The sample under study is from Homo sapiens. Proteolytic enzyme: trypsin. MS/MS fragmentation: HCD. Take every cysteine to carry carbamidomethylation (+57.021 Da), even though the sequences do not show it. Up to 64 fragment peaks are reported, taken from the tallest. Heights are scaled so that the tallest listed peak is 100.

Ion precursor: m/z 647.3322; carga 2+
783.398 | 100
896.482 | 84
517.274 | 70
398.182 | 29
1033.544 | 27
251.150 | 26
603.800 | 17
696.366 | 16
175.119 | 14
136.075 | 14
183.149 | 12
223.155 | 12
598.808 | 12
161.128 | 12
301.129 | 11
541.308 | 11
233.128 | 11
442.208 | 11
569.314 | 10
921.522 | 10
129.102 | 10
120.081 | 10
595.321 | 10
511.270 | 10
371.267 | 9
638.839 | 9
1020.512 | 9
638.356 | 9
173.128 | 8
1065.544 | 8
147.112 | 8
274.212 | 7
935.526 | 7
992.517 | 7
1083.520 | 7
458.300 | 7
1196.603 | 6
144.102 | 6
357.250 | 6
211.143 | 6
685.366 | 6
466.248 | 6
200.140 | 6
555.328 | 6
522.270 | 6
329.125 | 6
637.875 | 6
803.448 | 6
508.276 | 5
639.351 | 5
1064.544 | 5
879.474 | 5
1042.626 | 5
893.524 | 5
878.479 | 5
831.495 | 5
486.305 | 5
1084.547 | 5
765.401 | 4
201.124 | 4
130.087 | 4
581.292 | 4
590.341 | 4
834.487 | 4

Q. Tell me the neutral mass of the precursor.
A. 1292.650 Da [(m/z − 1.00728) × 2].

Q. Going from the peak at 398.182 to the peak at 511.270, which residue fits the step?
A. It works out to 113.088, which fits leucine or isoleucine (L/I) (residue mass 113.084).

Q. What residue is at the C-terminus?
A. Arginine (R)

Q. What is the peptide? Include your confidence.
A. PYHLSTSSVFR (0.99)

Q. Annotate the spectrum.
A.
120.081 imm. F
136.075 imm. Y
173.128 int. LS-CO
175.119 y1
201.124 int. LS
223.155 int. HL-CO
233.128 a2
251.150 int. HL
301.129 int. YH
398.182 b3
511.270 b4
517.274 y9++
595.321 y5
598.808 y10++
696.366 y6
783.398 y7
878.479 y8-H2O
879.474 y8-H2O iso1
896.482 y8
1033.544 y9
1196.603 y10

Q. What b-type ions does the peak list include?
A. b3 and b4.

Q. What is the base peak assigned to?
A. m/z 783.398 is y7: the last 7 residues (STSSVFR), charge 1+.